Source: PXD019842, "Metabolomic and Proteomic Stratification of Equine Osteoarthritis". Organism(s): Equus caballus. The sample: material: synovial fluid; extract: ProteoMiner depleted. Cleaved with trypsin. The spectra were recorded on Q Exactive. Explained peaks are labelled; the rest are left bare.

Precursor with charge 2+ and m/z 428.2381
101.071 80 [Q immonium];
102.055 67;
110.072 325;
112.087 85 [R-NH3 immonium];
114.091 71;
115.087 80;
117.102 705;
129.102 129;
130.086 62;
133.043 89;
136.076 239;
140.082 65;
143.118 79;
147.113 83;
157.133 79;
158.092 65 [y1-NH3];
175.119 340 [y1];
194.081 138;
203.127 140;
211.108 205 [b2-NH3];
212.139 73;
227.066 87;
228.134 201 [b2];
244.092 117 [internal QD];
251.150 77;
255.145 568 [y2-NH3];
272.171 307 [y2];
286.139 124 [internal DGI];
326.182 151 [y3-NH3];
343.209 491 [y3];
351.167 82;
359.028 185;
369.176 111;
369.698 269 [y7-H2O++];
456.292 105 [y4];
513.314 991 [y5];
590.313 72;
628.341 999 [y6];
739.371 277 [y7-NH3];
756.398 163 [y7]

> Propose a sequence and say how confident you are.
VQDGIAPR (99%)